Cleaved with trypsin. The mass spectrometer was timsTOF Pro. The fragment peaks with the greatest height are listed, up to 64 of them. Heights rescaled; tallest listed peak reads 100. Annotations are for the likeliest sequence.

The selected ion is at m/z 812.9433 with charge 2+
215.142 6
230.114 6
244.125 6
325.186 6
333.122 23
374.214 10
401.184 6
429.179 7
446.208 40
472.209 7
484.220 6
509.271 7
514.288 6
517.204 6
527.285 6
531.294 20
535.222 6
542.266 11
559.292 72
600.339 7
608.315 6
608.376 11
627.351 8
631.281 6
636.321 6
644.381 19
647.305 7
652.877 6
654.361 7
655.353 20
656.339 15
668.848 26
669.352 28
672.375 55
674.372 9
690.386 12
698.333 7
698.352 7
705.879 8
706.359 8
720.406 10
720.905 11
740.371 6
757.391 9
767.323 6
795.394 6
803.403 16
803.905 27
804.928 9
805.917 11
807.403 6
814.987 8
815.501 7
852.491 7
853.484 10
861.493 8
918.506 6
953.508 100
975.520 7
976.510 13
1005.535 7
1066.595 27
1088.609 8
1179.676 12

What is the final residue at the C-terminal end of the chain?
Residue: lysine (K).

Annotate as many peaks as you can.
509.271 → y4
656.339 → y5 +F
757.391 → y6 +T
953.508 → y8 +PV
1066.595 → y9 +I
1179.676 → y10 +L
720.406 → y12^2 +M[+15.9949]I
333.122 → b3 +GQM[+15.9949]
446.208 → b4 +I
559.292 → b5 +L
672.375 → b6 +I
740.371 → y6-NH3
429.179 → b4-NH3
542.266 → b5-NH3
608.376 → b6-CH4SO
654.361 → b6-H2O
655.353 → b6-NH3
531.294 → a5
644.381 → a6
374.214 → internal M[+15.9949]IL
720.905 → y12^2 M+1

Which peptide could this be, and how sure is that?
GQM[+15.9949]ILIPVTFYAQK
Reliability: very high, 99%

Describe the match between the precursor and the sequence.
By calculation the m/z is 812.9420, which means an error of +1.6 ppm.

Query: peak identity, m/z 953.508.
At m/z 953.508 the ion is y8, which denotes the last 8 residues (PVTFYAQK), charge 1+.